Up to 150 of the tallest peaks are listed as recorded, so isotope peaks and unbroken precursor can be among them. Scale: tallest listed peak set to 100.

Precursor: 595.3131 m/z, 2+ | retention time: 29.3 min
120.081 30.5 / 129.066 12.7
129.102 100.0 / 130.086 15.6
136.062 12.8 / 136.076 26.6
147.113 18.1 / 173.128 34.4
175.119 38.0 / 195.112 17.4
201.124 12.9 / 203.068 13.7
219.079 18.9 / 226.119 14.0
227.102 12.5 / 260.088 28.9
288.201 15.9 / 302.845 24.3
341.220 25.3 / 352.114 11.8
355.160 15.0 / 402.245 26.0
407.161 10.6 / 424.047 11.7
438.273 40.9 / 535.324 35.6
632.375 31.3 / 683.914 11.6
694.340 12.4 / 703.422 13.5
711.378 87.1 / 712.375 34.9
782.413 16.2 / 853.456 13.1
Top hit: SDGAGVAPPPPPK
Match probability: 99%
Molecular formula: C53H84N14O17
Precursor mass error: -1.9 ppm
Explained intensity: 38%
Cleavages seen: 8 of 12
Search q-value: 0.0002
Observed mass: 1188.612 Da
Specificity: one end was not made by the enzyme
Order not fixed by the main ion series: S1-D2, A4-V6
Interpreted peaks:
m/z 129.102: y1-H2O
m/z 130.086: y1-NH3
m/z 147.113: y1
m/z 203.068: b2
m/z 260.088: b3
m/z 341.220: y3
m/z 438.273: y4
m/z 535.324: y5
m/z 632.375: y6
m/z 703.422: y7

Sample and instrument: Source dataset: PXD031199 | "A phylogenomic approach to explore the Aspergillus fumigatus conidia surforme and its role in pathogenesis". Sample details: material: conidial surface peptides (trypsin shaving); medium: potato dextrose agar. Protease for the digest: trypsin. Acquisition was done on Q Exactive HF.